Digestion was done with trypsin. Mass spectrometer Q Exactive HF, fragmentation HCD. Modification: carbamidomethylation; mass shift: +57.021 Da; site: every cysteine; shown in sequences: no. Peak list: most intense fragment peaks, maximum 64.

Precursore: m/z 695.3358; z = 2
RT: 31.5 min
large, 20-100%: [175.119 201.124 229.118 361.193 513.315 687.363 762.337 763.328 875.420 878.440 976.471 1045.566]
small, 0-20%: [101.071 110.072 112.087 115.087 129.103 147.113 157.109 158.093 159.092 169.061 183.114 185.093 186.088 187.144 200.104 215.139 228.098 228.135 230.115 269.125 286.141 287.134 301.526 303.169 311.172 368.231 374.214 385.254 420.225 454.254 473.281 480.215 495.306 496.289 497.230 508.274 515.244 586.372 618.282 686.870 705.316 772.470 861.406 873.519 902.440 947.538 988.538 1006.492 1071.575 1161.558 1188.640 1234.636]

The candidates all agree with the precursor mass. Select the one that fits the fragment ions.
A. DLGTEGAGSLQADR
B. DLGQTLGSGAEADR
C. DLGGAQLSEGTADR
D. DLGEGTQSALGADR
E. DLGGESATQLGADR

DLGQTLGSGAEADR, listed as B.

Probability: 0.99
Peak annotations: Q immonium (101.071); R-NH3 immonium (112.087); y1-H2O (157.109); y1-NH3 (158.093); y1 (175.119); int. GQ (186.088); int. TL-CO (187.144); a2 (201.124); int. TL (215.139); b2 (229.118); int. QT (230.115); int. GQT-H2O (269.125); b3 (286.141); int. GQT (287.134); b5-H2O (497.230); b5 (515.244); y6 (618.282); y7 (705.316); y8 (762.337); y9 (875.420); y10 (976.471); y12 (1161.558)